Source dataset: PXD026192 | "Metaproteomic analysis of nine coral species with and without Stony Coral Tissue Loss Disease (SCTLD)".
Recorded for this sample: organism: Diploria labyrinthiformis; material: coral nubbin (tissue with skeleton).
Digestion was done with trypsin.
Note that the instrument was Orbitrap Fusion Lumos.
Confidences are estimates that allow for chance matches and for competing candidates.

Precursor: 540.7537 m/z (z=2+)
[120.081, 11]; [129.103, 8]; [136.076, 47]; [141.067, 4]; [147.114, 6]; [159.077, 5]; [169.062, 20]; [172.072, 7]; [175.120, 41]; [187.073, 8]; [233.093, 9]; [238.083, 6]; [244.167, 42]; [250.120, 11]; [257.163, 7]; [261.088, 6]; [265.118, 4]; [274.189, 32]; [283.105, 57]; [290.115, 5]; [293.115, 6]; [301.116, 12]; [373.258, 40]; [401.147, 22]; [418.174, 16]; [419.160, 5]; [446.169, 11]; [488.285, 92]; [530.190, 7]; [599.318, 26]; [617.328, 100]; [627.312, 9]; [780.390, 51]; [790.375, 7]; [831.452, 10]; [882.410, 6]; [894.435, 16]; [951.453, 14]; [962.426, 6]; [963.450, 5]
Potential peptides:
1) EGNYEDVVR | firm
Chemical formula: C45H69N13O18
Intensity explained: 75%
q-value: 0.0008
Order taken from the database: none
Identified fragments: 175.120 y1 | 274.189 y2 | 373.258 y3 | 488.285 y4 | 617.328 y5 | 780.390 y6 | 894.435 y7 | 951.453 y8 | 187.073 b2 | 301.116 b3 | 257.163 y2-NH3 | 599.318 y5-H2O | 169.062 b2-H2O | 283.105 b3-H2O | 446.169 b4-H2O | 159.077 a2 | 172.072 int(GN) | 265.118 int(YE-CO) | 293.115 int(YE) | 136.076 Imm-Y